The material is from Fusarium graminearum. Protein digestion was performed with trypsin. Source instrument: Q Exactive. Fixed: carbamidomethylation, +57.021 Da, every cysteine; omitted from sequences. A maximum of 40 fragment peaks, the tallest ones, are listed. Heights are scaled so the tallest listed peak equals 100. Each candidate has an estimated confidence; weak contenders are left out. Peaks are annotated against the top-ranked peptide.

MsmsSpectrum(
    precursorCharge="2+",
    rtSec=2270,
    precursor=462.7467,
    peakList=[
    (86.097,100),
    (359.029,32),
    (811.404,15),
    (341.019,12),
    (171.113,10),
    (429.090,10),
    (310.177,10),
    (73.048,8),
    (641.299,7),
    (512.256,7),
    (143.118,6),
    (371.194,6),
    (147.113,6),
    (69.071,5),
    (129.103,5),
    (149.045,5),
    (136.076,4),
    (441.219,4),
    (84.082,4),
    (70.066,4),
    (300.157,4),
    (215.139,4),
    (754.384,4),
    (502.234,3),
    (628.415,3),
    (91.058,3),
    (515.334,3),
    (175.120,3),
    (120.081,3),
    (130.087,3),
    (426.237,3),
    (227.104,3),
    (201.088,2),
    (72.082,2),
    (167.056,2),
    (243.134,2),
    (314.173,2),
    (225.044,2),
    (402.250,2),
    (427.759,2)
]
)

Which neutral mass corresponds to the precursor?
923.479 Da; that is (m/z − 1.00728) times 2.

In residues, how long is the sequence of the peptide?
It contains 8 residues.

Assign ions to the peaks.
  147.113 y1 +K
  310.177 y2 +Y
  441.219 y3 +M
  512.256 y4 +A
  641.299 y5 +E
  754.384 y6 +L
  811.404 y7 +G
  171.113 b2 +IG
  129.103 y1-H2O
  130.087 y1-NH3
  143.118 a2
  201.088 internal EA
  215.139 internal LE-CO
  243.134 internal LE
  300.157 internal GLE
  314.173 internal LEA
  371.194 internal GLEA
  84.082 Imm-K-NH3
  86.097 Imm-L/I
  136.076 Imm-Y

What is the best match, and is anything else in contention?
IGLEAMYK, almost certain

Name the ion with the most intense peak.
The signal at m/z 86.097 is annotated Imm-L/I: the immonium ion of leucine or isoleucine.

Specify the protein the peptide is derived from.
Uncharacterized protein (FUG_LOCUS562587, A0A4U9EYE1, Gibberella zeae), residues 354 to 361.

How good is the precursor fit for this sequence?
Error +0.2 ppm vs. calculated m/z 462.7466.

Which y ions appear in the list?
y1, y2, y3, y4, y5, y6 and y7.